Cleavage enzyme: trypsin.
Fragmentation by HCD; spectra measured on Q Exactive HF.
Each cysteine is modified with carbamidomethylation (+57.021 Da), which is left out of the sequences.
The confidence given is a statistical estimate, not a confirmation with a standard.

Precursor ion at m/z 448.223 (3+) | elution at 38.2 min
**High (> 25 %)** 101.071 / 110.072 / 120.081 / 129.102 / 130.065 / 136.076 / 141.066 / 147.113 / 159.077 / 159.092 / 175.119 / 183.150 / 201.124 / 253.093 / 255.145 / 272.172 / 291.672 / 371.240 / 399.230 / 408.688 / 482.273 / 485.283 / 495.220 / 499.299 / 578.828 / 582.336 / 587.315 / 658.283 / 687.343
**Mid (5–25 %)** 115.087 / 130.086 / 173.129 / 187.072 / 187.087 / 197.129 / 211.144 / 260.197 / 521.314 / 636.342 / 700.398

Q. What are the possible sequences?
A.
* IEHDYWQVPR 0.99

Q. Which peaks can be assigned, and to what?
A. 101.07 [imm. Q], 110.07 [imm. H], 136.08 [imm. Y], 159.09 [imm. W], 175.12 [y1], 197.13 [internal-VP], 253.09 [internal-HD], 255.15 [y2-NH3], 272.17 [y2], 371.24 [y3], 482.27 [y4-NH3], 495.22 [b4], 499.30 [y4], 658.28 [b5]

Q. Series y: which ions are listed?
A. y1, y2, y3 and y4.